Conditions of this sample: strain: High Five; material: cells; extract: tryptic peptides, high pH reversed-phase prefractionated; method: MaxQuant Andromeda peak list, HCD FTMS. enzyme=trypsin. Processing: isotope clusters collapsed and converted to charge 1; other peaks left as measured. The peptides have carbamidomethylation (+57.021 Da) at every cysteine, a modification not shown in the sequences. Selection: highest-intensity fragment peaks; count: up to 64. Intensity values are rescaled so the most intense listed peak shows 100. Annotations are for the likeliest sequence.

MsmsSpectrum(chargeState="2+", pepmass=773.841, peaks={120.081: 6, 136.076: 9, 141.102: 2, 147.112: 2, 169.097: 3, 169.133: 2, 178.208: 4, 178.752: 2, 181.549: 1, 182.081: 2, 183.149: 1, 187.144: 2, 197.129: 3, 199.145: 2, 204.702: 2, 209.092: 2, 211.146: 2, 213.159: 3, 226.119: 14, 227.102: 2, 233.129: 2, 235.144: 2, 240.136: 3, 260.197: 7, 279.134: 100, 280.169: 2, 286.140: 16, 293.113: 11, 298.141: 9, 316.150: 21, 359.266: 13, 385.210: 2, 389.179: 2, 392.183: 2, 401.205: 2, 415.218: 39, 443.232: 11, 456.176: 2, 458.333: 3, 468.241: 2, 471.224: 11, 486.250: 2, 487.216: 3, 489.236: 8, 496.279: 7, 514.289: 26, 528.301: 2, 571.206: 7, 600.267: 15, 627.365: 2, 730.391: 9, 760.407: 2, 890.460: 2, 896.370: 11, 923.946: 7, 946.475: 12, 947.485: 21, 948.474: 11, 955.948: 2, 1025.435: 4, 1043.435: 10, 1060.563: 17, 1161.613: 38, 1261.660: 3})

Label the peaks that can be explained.
182.081 y1+, 279.134 y2+, 227.102 b2+, 489.236 b4+, 896.370 b7+, 1043.435 b8+, 389.179 y3-H2O+, 487.216 y4-NH3+, 209.092 b2-H2O+, 471.224 b4-H2O+, 600.267 b5-H2O+, 392.183 internal VYE, 456.176 internal YEY, 571.206 internal YEYD, 120.081 immonium F, 136.076 immonium Y

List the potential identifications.
EPVYEYDFPQPY
P(correct): 0.99
Alternative assignments: none

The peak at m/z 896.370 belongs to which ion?
It is b7+ at m/z 896.370: the first 7 residues (EPVYEYD), charge 1+.

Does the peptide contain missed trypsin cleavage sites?
It has none.

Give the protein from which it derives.
Large ribosomal subunit protein mL38 (LOC113497271, A0A7E5VW88, Trichoplusia ni), residues 302 to 313.